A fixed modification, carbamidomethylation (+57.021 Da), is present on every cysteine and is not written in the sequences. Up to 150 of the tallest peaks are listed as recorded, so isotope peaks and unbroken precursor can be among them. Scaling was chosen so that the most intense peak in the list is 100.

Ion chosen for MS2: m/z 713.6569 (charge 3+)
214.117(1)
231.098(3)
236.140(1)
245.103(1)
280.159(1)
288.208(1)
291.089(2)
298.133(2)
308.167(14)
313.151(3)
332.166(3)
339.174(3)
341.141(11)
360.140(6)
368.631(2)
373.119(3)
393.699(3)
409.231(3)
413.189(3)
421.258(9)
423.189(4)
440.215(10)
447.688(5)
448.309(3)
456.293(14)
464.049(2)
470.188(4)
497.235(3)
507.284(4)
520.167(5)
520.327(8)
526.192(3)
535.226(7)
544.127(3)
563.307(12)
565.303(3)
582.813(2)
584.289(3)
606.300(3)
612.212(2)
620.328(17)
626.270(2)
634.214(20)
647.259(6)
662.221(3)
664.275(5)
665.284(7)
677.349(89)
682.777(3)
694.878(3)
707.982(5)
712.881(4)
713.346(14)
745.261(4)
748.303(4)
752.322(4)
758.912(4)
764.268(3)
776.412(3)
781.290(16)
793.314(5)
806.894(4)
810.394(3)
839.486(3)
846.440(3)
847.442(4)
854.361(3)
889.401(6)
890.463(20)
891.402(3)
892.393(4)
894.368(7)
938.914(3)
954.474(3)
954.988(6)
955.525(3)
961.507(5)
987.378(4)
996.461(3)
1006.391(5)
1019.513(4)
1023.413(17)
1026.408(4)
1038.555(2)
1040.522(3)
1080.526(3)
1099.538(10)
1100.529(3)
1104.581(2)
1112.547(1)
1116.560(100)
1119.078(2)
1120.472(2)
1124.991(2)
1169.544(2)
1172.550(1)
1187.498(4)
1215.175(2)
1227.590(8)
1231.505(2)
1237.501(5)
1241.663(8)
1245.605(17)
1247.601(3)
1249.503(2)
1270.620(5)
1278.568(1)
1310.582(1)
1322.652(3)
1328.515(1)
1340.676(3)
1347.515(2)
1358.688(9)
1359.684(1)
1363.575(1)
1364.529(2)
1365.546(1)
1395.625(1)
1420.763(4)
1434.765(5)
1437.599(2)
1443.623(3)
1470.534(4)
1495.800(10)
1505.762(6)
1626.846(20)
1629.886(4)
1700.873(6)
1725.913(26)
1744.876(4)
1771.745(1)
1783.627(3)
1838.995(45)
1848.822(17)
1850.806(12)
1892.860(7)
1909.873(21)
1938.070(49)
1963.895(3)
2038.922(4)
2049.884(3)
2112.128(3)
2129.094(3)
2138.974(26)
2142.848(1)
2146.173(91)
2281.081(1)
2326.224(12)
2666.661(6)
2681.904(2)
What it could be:
  TEECNFLEPENVGGGPPHR - confident, 99%
Modified residues: only the fixed ones
Error: +0.1 ppm
Share of listed intensity explained: 39%
Backbone bonds with an ion: 14 of 18
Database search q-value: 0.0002
From protein: Protein prune homolog 2 (PRUNE2, Q8WUY3)
Residues: 1466-1484
Taxon: Homo sapiens
Neutral mass: 2137.949 Da
Stretches of unproven order: T1-E2, G15-P16, P17-R19
Peak identities: 214.117 internal-VGG | 231.098 b2 | 339.174 y7^2 | 360.140 b3 | 409.231 y3 | 440.215 internal-PENV | 470.188 internal-EPEN | 497.235 internal-PENVG | 520.167 b4 | 563.307 y5 | 620.328 y6 | 634.214 b5 | 677.349 y7 | 707.982 parent-NH3^3 | 764.268 b6-NH3 | 776.412 y8 | 781.290 b6 | 810.394 y15^2 | 890.463 y9 | 894.368 b7 | 1006.391 b8-NH3 | 1019.513 y10 | 1023.413 b8 | 1099.538 y11-NH3 | 1116.560 y11 | 1120.472 b9 | 1227.590 y12-H2O | 1231.505 b10-H2O | 1245.605 y12 | 1249.503 b10 | 1340.676 y13-H2O | 1358.688 y13 | 1359.684 y13 13C | 1363.575 b11 | 1505.762 y14 | 2138.974 parent

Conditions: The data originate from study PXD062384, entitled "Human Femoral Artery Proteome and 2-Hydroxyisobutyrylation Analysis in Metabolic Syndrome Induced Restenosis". The material is from Homo sapiens. The digesting enzyme was trypsin. Recorded on timsTOF Pro. Note that fragments of known charge are reported as if singly charged.